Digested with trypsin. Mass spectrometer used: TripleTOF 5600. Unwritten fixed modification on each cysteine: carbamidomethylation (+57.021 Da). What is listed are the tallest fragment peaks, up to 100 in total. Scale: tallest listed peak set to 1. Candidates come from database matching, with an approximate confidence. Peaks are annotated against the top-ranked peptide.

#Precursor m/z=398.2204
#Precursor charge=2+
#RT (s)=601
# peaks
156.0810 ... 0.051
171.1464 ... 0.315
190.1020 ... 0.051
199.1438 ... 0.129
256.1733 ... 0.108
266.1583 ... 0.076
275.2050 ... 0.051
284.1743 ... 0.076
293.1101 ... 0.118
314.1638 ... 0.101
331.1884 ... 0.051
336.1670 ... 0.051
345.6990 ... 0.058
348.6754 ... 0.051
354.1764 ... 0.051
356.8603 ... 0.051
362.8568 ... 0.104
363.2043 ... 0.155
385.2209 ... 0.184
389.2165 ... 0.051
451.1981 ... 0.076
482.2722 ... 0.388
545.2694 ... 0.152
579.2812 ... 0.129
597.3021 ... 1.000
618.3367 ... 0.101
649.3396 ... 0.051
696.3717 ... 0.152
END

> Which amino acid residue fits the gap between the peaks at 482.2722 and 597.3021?
Gap: 115.0299 | Match: aspartate (D) | Residue mass: 115.0269

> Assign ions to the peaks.
y2 +HK at 284.1743 | y3 +T at 385.2209 | y4 +P at 482.2722 | y5 +D at 597.3021 | y6 +V at 696.3717 | b2 +VV at 199.1438 | b6 at 649.3396 | y5-H2O at 579.2812 | a2 at 171.1464 | precursor-H2O^2 at 389.2165 | int(PTH) at 336.1670 | int(DPTH) at 451.1981

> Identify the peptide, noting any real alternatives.
  VVDPTHK 99%

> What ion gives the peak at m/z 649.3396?
The peak at m/z 649.3396 belongs to b6, i.e. the first 6 residues (VVDPTH), charge 1+.